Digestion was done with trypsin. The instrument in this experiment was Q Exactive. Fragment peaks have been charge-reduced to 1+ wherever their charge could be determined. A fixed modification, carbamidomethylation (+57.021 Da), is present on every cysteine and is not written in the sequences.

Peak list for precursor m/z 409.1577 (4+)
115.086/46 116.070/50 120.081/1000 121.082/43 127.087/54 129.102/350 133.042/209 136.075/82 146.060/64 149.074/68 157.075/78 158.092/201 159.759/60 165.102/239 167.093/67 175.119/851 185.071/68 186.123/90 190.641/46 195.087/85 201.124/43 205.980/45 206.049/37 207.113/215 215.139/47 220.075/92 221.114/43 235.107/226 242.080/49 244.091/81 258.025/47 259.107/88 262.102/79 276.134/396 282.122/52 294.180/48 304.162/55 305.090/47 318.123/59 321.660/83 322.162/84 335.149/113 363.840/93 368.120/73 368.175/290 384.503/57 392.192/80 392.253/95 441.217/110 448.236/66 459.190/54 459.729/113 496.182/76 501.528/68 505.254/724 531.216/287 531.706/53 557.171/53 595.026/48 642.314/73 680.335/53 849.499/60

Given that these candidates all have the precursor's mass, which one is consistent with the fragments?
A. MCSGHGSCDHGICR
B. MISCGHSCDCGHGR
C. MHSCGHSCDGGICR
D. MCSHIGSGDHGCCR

A
Per candidate, the matched b and y ions number 9 for A, 2 for B, 6 for C and 3 for D.

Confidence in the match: near certain
Marked peaks: 175.12 is y(1) | 335.15 is y(2) | 448.24 is y(3) | 505.25 is y(4) | 642.31 is y(5) | 321.66 is y(5)++ | 459.19 is y(7)++ | 531.22 is y(9)++ | 501.53 is y(13)+++ | 158.09 is y(1)-NH3 | 318.12 is y(2)-NH3 | 305.09 is CSG internal | 133.04 is immonium C(cam)